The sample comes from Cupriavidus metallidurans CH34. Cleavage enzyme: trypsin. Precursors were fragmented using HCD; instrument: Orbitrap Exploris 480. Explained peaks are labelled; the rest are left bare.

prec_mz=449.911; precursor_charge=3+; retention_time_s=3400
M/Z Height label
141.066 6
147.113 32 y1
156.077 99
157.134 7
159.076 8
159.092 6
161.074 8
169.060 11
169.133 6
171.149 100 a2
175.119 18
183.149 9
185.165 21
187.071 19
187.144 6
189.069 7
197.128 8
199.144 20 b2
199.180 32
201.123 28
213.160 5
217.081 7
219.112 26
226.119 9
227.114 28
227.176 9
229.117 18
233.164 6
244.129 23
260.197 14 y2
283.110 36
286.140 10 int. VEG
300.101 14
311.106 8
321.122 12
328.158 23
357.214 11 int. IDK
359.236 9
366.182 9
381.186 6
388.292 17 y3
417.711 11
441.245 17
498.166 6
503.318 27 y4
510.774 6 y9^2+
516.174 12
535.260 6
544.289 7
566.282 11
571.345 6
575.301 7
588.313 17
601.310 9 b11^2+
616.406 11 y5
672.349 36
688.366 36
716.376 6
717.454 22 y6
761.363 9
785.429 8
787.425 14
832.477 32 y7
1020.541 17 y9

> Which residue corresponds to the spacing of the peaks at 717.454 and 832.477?
Difference 115.023, in line with aspartate (D) (residue mass 115.027).

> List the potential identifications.
VVEGMDTIDKIK
ID confidence: firm
Next best: none

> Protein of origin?
Peptidyl-prolyl cis-trans isomerase (ppiA, Q1LPF7), residues 163 to 174.

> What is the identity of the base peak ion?
The peak at m/z 171.149 belongs to a2, i.e. the first 2 residues (VV), charge 1+, minus CO.

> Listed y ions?
y1, y2, y3, y4, y5, y6, y7 and y9.

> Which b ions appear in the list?
b2 and b11.